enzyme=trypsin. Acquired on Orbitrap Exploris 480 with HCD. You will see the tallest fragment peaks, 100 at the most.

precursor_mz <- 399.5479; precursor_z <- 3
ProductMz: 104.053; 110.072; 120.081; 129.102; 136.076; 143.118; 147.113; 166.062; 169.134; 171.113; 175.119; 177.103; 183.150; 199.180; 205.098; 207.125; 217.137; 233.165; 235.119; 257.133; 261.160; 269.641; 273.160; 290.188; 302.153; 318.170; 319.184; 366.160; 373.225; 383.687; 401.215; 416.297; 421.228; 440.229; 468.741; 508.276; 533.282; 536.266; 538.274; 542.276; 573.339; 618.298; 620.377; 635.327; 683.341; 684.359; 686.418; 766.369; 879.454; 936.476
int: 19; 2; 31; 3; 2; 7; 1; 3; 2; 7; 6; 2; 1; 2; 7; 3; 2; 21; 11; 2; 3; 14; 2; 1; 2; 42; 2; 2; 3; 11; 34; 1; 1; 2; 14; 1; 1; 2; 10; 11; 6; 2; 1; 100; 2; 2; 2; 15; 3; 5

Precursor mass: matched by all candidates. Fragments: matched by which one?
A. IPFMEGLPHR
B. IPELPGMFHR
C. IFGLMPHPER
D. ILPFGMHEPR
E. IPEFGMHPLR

Result: C, IFGLMPHPER.

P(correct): 0.99
Fragment assignments: y1 = 175.12; y3 = 401.22; y4 = 538.27; y4(2+) = 269.64; y5 = 635.33; y5(2+) = 318.17; y6 = 766.37; y6(2+) = 383.69; y7 = 879.45; y7(2+) = 440.23; y8 = 936.48; y8(2+) = 468.74; y9(2+) = 542.28; b2 = 261.16; y5-17 = 618.30; a2 = 233.17; a3 = 290.19; internal GL-28 = 143.12; internal GL = 171.11; internal FG-28 = 177.10; internal FG = 205.10; internal PH-28 = 207.13; internal PH = 235.12; internal GLM = 302.15; internal MPH = 366.16; immonium M = 104.05; immonium H = 110.07; immonium F = 120.08